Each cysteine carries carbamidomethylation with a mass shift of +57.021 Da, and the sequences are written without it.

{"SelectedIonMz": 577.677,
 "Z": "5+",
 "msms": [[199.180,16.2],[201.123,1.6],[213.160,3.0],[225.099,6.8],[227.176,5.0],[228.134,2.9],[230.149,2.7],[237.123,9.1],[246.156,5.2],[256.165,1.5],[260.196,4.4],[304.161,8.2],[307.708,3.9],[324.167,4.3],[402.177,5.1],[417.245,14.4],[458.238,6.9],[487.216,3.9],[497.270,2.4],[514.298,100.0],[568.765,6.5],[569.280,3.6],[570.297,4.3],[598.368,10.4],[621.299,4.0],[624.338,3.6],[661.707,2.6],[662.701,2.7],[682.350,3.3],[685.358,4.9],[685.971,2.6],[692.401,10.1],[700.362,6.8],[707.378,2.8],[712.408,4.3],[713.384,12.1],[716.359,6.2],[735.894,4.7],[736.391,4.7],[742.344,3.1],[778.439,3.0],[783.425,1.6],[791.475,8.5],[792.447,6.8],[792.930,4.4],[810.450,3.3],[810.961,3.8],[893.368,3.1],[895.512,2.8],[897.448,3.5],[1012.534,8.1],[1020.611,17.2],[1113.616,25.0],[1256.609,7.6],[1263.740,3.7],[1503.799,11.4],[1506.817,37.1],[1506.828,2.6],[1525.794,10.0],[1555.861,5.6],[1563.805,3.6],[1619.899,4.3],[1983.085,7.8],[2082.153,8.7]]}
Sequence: TYHTEFNPPKEHMKDDITGEPLER
Chance of being right: 0.90
Modified residues: none
Matched intensity: 30%
Species: Nematostella vectensis
Observed mass: 2883.349 Da
Order not shown by the fragments: T1-H3, T4-T18, G19-E20, E23-R24
Ion assignments:
- a2, 237.12
- y2, 304.16
- b3, 402.18
- y3, 417.25
- y4-NH3, 497.27
- y4, 514.30
- y6-H2O, 682.35
- y6, 700.36

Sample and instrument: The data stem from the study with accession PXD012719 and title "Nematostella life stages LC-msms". The material is from Nematostella vectensis. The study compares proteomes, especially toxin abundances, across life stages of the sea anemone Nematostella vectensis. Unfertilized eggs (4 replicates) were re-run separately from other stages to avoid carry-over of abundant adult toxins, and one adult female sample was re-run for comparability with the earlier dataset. Digestion was done with trypsin. These spectra were measured on Q Exactive. Peaks come from MaxQuant's processed lists, in which most multiply charged fragments are given as 1+.